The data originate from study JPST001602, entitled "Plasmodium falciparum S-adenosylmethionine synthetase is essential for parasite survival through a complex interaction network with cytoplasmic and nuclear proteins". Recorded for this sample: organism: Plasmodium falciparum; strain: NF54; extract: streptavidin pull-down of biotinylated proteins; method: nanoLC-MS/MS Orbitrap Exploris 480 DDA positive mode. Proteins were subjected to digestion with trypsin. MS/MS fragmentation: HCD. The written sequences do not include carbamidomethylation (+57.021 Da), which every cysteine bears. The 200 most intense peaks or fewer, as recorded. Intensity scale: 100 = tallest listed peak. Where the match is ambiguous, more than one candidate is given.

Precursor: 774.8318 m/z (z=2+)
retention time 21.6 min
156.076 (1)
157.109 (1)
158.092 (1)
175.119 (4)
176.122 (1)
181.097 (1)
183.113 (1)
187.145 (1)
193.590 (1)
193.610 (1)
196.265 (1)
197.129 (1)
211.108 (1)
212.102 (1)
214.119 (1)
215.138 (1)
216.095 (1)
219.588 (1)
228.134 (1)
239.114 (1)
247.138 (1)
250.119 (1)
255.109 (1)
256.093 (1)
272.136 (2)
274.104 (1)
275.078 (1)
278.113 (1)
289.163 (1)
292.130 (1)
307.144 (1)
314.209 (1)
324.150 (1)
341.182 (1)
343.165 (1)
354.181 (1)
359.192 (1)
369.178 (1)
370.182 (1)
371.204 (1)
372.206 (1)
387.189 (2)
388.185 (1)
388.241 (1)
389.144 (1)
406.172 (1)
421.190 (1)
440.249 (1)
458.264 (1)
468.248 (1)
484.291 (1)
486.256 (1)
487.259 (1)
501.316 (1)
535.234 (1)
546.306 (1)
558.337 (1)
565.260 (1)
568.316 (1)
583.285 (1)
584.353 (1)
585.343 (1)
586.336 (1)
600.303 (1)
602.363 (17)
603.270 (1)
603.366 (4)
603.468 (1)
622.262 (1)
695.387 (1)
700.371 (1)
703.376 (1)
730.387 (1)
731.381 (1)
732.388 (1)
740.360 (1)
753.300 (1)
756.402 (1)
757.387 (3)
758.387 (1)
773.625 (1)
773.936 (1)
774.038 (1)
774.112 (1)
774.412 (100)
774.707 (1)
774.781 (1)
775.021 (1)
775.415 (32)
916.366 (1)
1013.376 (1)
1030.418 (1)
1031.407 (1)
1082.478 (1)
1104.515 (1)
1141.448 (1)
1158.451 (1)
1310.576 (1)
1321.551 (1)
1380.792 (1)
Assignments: y2 +CK at 307.144, y3 +N at 421.190, y4 +N at 535.234, y5 +S at 622.262, y6 +M at 753.300, y7 +Y at 916.366, y8 +N at 1030.418, b2 +IN at 228.134, y8-NH3 at 1013.376, y9-NH3 at 1141.448, b2-NH3 at 211.108
Candidates:
- INYQNYMSNNCK	90%
Formula: C64H97N19O22S2
Calculated mass: 1547.6497 Da
Precursor mass error: -0.4 ppm
Bonds covered: 8 of 11
Residues whose order the peaks leave open: I1-N2, Y3-Q4, C11-K12